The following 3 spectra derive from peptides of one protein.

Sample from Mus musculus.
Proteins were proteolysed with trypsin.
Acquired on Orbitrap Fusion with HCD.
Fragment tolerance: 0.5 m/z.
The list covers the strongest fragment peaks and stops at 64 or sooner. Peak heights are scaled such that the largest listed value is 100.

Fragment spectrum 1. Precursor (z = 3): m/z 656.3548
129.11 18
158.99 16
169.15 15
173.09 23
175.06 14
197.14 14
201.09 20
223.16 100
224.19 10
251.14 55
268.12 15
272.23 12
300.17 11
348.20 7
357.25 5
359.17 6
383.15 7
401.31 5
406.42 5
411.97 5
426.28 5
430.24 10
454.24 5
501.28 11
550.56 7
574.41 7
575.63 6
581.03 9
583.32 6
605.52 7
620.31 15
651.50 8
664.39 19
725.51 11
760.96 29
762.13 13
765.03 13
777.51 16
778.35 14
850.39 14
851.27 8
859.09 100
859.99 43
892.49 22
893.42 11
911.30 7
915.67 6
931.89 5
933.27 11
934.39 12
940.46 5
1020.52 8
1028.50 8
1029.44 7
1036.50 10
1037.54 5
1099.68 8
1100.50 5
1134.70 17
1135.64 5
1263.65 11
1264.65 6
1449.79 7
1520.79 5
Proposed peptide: HIPVAWENKDIYAAAIR
Assignment confidence: 0.99
Annotation:
129.11 18 ?
158.99 16 immonium W
169.15 15 ?
173.09 23 ?
175.06 14 y1
197.14 14 ?
201.09 20 ?
223.16 100 a2
224.19 10 ?
251.14 55 b2
268.12 15 ?
272.23 12 ?
300.17 11 ?
348.20 7 b3
357.25 5 ?
359.17 6 y3
383.15 7 ?
401.31 5 ?
406.42 5 ?
411.97 5 ?
426.28 5 ?
430.24 10 y4
454.24 5 ?
501.28 11 y5
550.56 7 ?
574.41 7 ?
575.63 6 ?
581.03 9 ?
583.32 6 ?
605.52 7 ?
620.31 15 ?
651.50 8 ?
664.39 19 y6
725.51 11 y12^2
760.96 29 ?
762.13 13 ?
765.03 13 ?
777.51 16 y7
778.35 14 ?
850.39 14 ?
851.27 8 ?
859.09 100 y15^2
859.99 43 ?
892.49 22 y8
893.42 11 y8 M+1
911.30 7 ?
915.67 6 y16^2
931.89 5 ?
933.27 11 ?
934.39 12 ?
940.46 5 ?
1020.52 8 y9
1028.50 8 ?
1029.44 7 ?
1036.50 10 ?
1037.54 5 ?
1099.68 8 ?
1100.50 5 ?
1134.70 17 y10
1135.64 5 y10 M+1
1263.65 11 y11
1264.65 6 y11 M+1
1449.79 7 y12
1520.79 5 y13

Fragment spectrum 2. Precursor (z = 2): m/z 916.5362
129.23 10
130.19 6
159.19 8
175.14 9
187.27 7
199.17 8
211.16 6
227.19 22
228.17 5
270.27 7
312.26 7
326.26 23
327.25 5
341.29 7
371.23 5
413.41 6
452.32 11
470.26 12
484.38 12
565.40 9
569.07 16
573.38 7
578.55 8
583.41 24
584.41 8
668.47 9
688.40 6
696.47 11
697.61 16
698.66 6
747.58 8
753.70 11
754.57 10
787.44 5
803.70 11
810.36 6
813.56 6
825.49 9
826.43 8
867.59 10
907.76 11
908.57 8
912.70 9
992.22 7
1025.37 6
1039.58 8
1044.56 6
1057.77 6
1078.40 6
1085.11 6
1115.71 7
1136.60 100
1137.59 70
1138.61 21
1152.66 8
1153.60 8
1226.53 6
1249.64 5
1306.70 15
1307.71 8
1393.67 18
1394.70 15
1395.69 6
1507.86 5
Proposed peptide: LLVISGIPTHLDEAVVR
Assignment confidence: 0.98
Annotation:
129.23 10 ?
130.19 6 ?
159.19 8 ?
175.14 9 y1
187.27 7 ?
199.17 8 a2
211.16 6 ?
227.19 22 b2
228.17 5 ?
270.27 7 ?
312.26 7 ?
326.26 23 b3
327.25 5 ?
341.29 7 ?
371.23 5 ?
413.41 6 ?
452.32 11 ?
470.26 12 ?
484.38 12 ?
565.40 9 b6-H2O
569.07 16 y10^2
573.38 7 y5
578.55 8 ?
583.41 24 b6
584.41 8 b6 M+1
668.47 9 a7
688.40 6 y6
696.47 11 b7
697.61 16 y13^2
698.66 6 ?
747.58 8 ?
753.70 11 ?
754.57 10 ?
787.44 5 ?
803.70 11 y15^2
810.36 6 ?
813.56 6 ?
825.49 9 ?
826.43 8 ?
867.59 10 ?
907.76 11 p-H2O^2
908.57 8 ?
912.70 9 ?
992.22 7 ?
1025.37 6 ?
1039.58 8 y9
1044.56 6 ?
1057.77 6 ?
1078.40 6 ?
1085.11 6 ?
1115.71 7 ?
1136.60 100 y10
1137.59 70 y10 M+1
1138.61 21 ?
1152.66 8 ?
1153.60 8 ?
1226.53 6 ?
1249.64 5 y11
1306.70 15 y12
1307.71 8 y12 M+1
1393.67 18 y13
1394.70 15 y13 M+1
1395.69 6 ?
1507.86 5 ?

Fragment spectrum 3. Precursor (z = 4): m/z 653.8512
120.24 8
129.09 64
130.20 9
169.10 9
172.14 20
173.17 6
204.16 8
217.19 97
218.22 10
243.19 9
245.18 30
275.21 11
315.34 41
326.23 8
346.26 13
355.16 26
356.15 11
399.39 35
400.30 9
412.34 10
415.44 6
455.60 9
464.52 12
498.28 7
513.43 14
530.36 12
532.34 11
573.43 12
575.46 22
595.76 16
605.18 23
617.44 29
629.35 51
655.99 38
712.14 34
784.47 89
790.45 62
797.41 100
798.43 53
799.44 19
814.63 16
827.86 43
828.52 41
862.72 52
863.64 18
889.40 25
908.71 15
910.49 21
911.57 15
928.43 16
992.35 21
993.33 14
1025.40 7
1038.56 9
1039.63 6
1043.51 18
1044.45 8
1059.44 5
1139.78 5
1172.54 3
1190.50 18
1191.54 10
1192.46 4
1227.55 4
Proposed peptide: MLEEKEEPGFLTGLKIPAPWAAGK
Assignment confidence: 0.99
Annotation:
120.24 8 ?
129.09 64 y1-H2O
130.20 9 ?
169.10 9 ?
172.14 20 ?
173.17 6 ?
204.16 8 y2
217.19 97 a2
218.22 10 ?
243.19 9 ?
245.18 30 b2
275.21 11 y3
315.34 41 y6^2
326.23 8 ?
346.26 13 y4
355.16 26 ?
356.15 11 ?
399.39 35 y8^2
400.30 9 ?
412.34 10 ?
415.44 6 ?
455.60 9 ?
464.52 12 ?
498.28 7 ?
513.43 14 ?
530.36 12 ?
532.34 11 y5
573.43 12 ?
575.46 22 y17^3
595.76 16 b10^2
605.18 23 y12^2
617.44 29 ?
629.35 51 y6
655.99 38 ?
712.14 34 y14^2
784.47 89 ?
790.45 62 y22^3
797.41 100 y8
798.43 53 y8 M+1
799.44 19 ?
814.63 16 ?
827.86 43 y23^3
828.52 41 ?
862.72 52 y17^2
863.64 18 ?
889.40 25 b7
908.71 15 b16^2
910.49 21 y9
911.57 15 y9 M+1
928.43 16 ?
992.35 21 ?
993.33 14 ?
1025.40 7 b9-H2O
1038.56 9 y10
1039.63 6 y10 M+1
1043.51 18 b9
1044.45 8 b9 M+1
1059.44 5 ?
1139.78 5 ?
1172.54 3 b10-H2O
1190.50 18 b10
1191.54 10 b10 M+1
1192.46 4 ?
1227.55 4 ?

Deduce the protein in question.
HECT domain E3 ubiquitin protein ligase 4 (Hectd4, E9Q2E4).